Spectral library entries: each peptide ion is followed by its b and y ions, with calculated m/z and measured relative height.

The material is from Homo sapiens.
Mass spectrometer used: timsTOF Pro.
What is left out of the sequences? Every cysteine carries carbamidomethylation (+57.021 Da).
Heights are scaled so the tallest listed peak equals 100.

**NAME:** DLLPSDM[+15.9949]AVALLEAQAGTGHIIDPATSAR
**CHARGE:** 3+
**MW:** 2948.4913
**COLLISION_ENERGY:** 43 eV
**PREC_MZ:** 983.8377
# MZ	Abundance	assignment
342.202	39	b3
439.255	48	b4
602.326	59	y6
641.314	43	b6
717.353	73	y7
788.349	54	b7
830.437	13	y8
847.926	35	y17++
859.387	31	b8
904.469	51	y18++
943.521	29	y9
961.010	37	y19++
996.529	45	y20++
1003.996	19	b20++
1046.063	100	y21++
1080.580	36	y10
1081.582	34	y22++
1137.601	32	y11
1212.613	38	y24++
1295.670	39	y13
1304.655	36	y26++
1366.707	28	y14
//

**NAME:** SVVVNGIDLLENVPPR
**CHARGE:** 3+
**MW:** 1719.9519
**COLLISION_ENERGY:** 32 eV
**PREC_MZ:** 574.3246
# MZ	Abundance	assignment
356.193	88	y6++
526.790	80	y9++
556.309	97	b6
583.332	91	y10++
669.393	72	b7
711.378	95	y6
824.462	76	y7
897.504	100	b9
937.547	61	y8
1010.588	60	b10
1052.573	18	y9
1165.658	25	y10
//

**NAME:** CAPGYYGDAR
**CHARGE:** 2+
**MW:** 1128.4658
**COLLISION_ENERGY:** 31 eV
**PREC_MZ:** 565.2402
# MZ	Abundance	assignment
246.156	59	y2
418.204	100	y4
581.268	34	y5
744.331	44	y6
801.353	81	y7
884.324	58	b8
898.405	89	y8
//

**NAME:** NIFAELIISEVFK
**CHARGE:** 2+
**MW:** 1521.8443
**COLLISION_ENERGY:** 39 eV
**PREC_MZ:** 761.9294
# MZ	Abundance	assignment
228.134	99	b2
294.181	77	y2
375.203	61	b3
393.250	38	y3
446.240	100	b4
609.324	68	y5
688.366	41	b6
722.408	48	y6
835.492	48	y7
914.535	66	b8
948.576	51	y8
1077.619	48	y9
1148.656	79	y10
1295.725	88	y11
//

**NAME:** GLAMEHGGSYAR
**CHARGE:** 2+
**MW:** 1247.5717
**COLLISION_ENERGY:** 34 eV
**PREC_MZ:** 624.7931
# MZ	Abundance	assignment
242.150	54	b3
409.219	5	y3
496.251	56	y4
502.233	42	b5
553.273	19	y5
610.294	53	y6
639.292	61	b6
696.313	36	b7
747.353	10	y7
876.396	100	y8
1007.436	24	y9
1078.474	47	y10
//

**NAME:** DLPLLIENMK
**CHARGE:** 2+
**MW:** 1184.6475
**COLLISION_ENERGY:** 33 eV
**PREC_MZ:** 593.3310
# MZ	Abundance	assignment
278.153	23	y2
326.171	17	b3
392.196	18	y3
439.255	18	b4
521.239	63	y4
552.339	14	b5
634.323	100	y5
747.407	83	y6
860.491	13	y7
957.544	75	y8
//

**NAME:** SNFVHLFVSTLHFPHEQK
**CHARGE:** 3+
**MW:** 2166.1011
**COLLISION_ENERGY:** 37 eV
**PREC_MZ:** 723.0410
# MZ	Abundance	assignment
275.171	77	y2
349.151	100	b3
404.214	80	y3
423.219	77	b7++
448.219	89	b4
541.273	41	y4
638.326	39	y5
661.846	58	y11++
698.362	39	b6
785.394	90	y6
845.430	40	b7
860.452	67	y14++
922.453	39	y7
944.499	42	b8
1582.838	28	y13
//